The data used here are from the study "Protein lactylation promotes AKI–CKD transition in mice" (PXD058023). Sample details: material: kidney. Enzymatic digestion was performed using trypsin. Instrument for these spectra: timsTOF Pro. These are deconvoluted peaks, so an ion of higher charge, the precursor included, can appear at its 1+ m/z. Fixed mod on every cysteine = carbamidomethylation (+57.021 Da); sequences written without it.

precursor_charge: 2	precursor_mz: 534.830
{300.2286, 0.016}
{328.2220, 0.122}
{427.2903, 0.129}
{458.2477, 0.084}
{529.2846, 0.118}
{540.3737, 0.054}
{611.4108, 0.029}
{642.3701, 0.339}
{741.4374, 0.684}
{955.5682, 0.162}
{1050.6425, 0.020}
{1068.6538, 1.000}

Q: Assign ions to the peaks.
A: 458.2477 y3 +PWR, 529.2846 y4 +A, 642.3701 y5 +I, 741.4374 y6 +V, 955.5682 y7 +K(hib), 328.2220 b2 +IK(hib), 427.2903 b3 +V, 540.3737 b4 +I, 611.4108 b5 +A, 300.2286 a2, 1068.6538 p

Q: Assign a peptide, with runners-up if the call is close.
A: IK(hib)VIAPWR (prob. 90%)

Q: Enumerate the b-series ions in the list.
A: b2, b3, b4 and b5.

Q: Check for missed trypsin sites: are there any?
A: No.